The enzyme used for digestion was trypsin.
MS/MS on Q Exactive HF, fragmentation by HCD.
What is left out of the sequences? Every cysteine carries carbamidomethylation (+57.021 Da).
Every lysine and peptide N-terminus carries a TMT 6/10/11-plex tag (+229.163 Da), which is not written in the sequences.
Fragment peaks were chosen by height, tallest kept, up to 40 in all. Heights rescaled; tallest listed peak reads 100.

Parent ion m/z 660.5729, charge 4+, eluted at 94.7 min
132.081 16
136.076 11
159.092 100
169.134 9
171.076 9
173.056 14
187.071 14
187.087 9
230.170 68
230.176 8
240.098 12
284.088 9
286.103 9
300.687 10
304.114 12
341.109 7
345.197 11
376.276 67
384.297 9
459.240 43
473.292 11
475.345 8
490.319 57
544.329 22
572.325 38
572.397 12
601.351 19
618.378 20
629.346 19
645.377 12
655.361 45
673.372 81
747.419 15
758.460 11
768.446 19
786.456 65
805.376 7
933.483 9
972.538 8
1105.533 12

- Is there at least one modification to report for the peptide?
  No, there is none to report.

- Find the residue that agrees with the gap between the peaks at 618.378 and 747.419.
  Observed 129.041, residue mass 129.043, matched to glutamate (E).

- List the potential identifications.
  DNLTLWTSDMQGDGEEQNK, probability 0.99

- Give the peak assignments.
  159.09 immonium W, 173.06 int. GD, 187.07 int. GE, 230.17 cleaved tag, 286.10 int. TSD-H2O, 304.11 int. TSD, 345.20 b1, 376.28 y1, 459.24 b2, 473.29 y2-NH3, 490.32 y2, 544.33 a3, 572.33 b3, 601.35 y3-NH3, 618.38 y3, 645.38 a4, 655.36 b4-H2O, 673.37 b4, 747.42 y4, 758.46 a5, 768.45 b5-H2O, 786.46 b5, 933.48 y6, 972.54 b6, 1105.53 y8

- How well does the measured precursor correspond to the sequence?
  Theoretical m/z = 660.5719, thus error = +1.5 ppm.